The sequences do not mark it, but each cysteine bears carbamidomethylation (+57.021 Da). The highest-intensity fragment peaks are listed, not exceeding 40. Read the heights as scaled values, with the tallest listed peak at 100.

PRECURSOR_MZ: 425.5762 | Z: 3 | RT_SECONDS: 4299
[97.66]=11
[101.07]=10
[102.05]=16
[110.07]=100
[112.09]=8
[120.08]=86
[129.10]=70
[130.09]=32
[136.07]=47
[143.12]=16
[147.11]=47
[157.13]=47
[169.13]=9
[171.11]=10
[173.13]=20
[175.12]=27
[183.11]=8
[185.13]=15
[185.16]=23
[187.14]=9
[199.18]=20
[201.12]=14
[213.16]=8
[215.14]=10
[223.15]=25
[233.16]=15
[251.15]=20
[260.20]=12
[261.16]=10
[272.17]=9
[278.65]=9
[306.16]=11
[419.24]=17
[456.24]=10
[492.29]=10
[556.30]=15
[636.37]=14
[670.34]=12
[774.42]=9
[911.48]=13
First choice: HLIGALNHLMR (prob. 99%)
Calculated mass: 1273.7077 Da | Error: -0.8 ppm | Explained intensity: 32% | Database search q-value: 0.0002 | Observed mass: 1273.707 Da | Residues whose order the peaks leave open: H1-L2, G4-A5
Annotation: y1 = 175.12 | y2 = 306.16 | y3 = 419.24 | y4 = 556.30 | y4^2 = 278.65 | y5 = 670.34 | y8 = 911.48 | y8^2 = 456.24 | b2 = 251.15 | b5 = 492.29 | a2 = 223.15 | imm. H = 110.07 | imm. R-NH3 = 112.09

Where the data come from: Digestion of the proteins employed trypsin. Data were collected with HCD fragmentation on Q Exactive Plus.